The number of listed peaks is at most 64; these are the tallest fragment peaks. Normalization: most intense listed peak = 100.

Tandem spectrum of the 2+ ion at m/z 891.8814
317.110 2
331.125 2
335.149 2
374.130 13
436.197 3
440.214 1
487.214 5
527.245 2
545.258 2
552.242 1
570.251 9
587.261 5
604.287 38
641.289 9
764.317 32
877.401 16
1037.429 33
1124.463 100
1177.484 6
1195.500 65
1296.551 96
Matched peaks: 335.149 y2 +C(+57.02)R, 436.197 y3 +T, 604.287 y5 +PA, 764.317 y6 +C(+57.02), 877.401 y7 +L, 1037.429 y8 +C(+57.02), 1124.463 y9 +S, 1195.500 y10 +A, 1296.551 y11 +T, 317.110 b3 +(+43.01)-SAD, 374.130 b4 +G, 487.214 b5 +L, 587.261 y5-17, 1177.484 y10-18, 570.251 b6-18, 641.289 b7-18
Top candidate: (+43.01)-SADGLTASC(+57.02)LC(+57.02)PATC(+57.02)R (confidence 0.85)
Chemical formula: C68H115N23O27S3
Share of listed intensity explained: 98%
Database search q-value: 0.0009
Protein match: Agrin (AGRN, O00468)
Protein's organism: Homo sapiens

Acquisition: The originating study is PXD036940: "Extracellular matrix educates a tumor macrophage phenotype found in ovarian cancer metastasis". Species of origin: Homo sapiens. Protease for the digest: trypsin. For these measurements the instrument was Q Exactive.